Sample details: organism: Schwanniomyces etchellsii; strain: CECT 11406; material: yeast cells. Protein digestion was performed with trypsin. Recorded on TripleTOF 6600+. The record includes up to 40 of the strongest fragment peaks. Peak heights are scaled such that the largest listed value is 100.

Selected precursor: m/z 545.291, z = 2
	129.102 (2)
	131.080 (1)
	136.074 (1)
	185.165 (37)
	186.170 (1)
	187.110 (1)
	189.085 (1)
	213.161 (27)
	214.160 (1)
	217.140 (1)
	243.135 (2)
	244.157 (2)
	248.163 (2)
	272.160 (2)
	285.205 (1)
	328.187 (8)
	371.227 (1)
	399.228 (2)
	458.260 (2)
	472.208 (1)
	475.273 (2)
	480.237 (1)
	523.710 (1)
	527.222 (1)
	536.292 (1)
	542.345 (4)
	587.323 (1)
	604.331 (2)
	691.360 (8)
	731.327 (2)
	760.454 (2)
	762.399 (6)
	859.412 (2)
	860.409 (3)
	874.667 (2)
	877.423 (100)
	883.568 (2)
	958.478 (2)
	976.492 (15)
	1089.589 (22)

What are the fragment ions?
y8 877.423; a2 185.165; b2 213.161; y9 976.492; y6 691.360; b3 328.187; y7 762.399; y8-NH3 860.409; y8-H2O 859.412; y1-H2O 129.102; y4-NH3 458.260; y5 604.331; b4 399.228; y2 248.163; y9-H2O 958.478; a2 iso1 186.170; a4 371.227; y9-NH3 2+ 480.237; precursor-H2O 2+ 536.292

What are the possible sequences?
IVDASENLTK
Posterior probability: 99%
Alternatives: none

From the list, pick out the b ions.
b2, b3 and b4.